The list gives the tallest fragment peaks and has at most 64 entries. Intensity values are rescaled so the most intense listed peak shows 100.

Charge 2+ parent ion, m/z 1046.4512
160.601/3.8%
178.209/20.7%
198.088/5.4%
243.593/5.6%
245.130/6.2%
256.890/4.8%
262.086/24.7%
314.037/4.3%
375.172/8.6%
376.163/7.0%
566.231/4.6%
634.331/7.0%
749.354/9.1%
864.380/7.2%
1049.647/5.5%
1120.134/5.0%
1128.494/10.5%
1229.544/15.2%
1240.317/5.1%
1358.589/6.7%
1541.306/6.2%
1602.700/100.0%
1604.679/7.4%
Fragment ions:
634.331	y4
749.354	y5 +D
864.380	y6 +D
1128.494	y8 +YT
1229.544	y9 +T
1358.589	y10 +E
1602.700	y12 +PF
262.086	b2 +M[Oxidation]N
375.172	b3 +L
376.163	y2-NH3
198.088	b2-CH4SO
245.130	internal PF
Best match: M[Oxidation]NLDPFETYTDDQIW[Dioxidation]R
Confidence: 0.85
Mods: oxidation on M1 and dioxidation on W15 | Chemical formula: C91H130N22O33S | Monoisotopic mass: 2090.8891 Da | Precursor error: -0.6 ppm

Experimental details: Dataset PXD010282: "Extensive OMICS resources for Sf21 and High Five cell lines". Species in the dataset: Spodoptera frugiperda and Trichoplusia ni. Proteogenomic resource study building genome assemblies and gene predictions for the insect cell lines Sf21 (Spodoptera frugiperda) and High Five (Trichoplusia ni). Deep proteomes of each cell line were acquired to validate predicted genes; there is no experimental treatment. The sample: strain: High Five; material: cells; extract: tryptic peptides, high pH reversed-phase prefractionated; method: MaxQuant Andromeda peak list, HCD FTMS. Digest: trypsin. The peak lists were processed by MaxQuant, which moves fragments of known charge to their 1+ m/z.